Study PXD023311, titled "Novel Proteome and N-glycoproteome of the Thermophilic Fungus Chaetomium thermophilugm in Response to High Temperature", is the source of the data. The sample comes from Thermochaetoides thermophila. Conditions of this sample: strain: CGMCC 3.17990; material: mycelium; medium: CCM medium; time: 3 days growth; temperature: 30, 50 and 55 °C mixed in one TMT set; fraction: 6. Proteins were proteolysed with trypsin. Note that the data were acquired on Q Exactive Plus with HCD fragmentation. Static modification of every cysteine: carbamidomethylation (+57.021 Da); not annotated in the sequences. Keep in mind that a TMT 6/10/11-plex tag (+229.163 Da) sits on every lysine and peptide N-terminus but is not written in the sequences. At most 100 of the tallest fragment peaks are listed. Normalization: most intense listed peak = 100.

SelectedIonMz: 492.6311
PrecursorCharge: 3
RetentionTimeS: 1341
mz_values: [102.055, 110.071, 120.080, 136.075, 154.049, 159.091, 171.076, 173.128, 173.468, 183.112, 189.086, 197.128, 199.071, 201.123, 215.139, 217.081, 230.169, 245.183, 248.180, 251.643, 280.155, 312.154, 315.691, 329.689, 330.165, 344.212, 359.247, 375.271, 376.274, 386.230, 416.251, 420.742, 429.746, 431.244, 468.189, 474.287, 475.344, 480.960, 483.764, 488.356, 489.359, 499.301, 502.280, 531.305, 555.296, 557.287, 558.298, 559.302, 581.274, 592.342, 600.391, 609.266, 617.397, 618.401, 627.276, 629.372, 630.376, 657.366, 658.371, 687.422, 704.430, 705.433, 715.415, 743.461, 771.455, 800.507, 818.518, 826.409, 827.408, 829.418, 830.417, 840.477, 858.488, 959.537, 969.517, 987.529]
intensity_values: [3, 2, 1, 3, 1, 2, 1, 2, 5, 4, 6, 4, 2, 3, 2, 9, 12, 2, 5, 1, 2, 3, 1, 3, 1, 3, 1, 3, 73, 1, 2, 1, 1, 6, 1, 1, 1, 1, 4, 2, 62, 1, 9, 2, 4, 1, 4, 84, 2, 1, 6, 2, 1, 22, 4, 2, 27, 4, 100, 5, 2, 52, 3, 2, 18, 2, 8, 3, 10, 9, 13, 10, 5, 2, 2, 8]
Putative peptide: NSAGVLSEIK (very strong)
Elemental formula: C59[13C]8H116N14[15N]2O20; Precursor error: -3.1 ppm; Explained intensity: 83%; Cleavages seen: 9 of 9; Measured neutral mass: 1474.871 Da; Order not fixed by the main ion series: none
Peak annotations: {"y1": 376.274, "y2": 489.359, "y2++": 245.183, "y3": 618.401, "y4": 705.433, "y5": 818.518, "b1": 344.212, "b2": 431.244, "b3": 502.280, "b4": 559.302, "b5": 658.371, "b6": 771.455, "b7": 858.488, "b8": 987.529, "y1-NH3": 359.247, "y3-H2O": 600.391, "y4-H2O": 687.422, "y5-H2O": 800.507, "b7-H2O": 840.477, "b8-H2O": 969.517, "a3": 474.287, "a4": 531.305, "a5": 630.376, "a6": 743.461, "a8": 959.537, "int. LS-CO": 173.128, "int. LS-H2O": 183.112, "int. SE-CO": 189.086, "int. SE-H2O": 199.071, "int. LS": 201.123, "int. SE": 217.081, "int. LSE-H2O": 312.154, "int. LSE": 330.165, "imm E": 102.055, "intact tag": 230.169}